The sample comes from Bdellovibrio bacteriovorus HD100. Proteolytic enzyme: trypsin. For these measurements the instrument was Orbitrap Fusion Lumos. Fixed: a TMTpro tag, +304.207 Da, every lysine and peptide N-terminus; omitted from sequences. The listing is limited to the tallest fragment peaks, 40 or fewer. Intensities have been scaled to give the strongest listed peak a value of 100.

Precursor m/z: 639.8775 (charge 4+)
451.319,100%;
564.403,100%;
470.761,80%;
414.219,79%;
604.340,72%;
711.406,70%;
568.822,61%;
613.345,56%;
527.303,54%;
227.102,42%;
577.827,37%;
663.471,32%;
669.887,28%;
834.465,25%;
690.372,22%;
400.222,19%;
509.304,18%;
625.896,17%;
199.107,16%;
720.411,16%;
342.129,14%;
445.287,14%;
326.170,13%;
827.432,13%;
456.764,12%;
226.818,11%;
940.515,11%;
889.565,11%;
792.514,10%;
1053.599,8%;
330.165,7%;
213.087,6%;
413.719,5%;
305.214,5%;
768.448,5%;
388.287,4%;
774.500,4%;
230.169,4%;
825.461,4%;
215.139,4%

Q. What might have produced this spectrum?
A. VNGDHLITALTIDPEVLK
Match confidence: 0.99

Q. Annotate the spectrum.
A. PE-CO internal = 199.11, DP internal = 213.09, IT internal = 215.14, PE internal = 227.10, tag ion = 305.21, IDP internal = 326.17, TID internal = 330.17, DPE internal = 342.13, b5²⁺ = 414.22, y5²⁺ = 445.29, y1 = 451.32, b6²⁺ = 470.76, b7²⁺ = 527.30, y2 = 564.40, b8-H2O²⁺ = 568.82, b8²⁺ = 577.83, b9-H2O²⁺ = 604.34, b9²⁺ = 613.35, y3 = 663.47, b10²⁺ = 669.89, b4 = 690.37, b11-H2O²⁺ = 711.41, b11²⁺ = 720.41, y4-H2O = 774.50, y4 = 792.51, b13-H2O²⁺ = 825.46, b5 = 827.43, b13²⁺ = 834.47, y5 = 889.57, b6 = 940.52, b7 = 1053.60

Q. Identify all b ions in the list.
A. b4, b5, b6, b7, b8, b9, b10, b11 and b13.

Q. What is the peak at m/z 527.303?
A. Peak m/z 527.303 -> b7²⁺: the first 7 residues (VNGDHLI), charge 2+.

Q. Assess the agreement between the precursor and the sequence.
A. m/z (calc) = 639.8778; error = -0.4 ppm.

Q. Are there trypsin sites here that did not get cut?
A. There are none.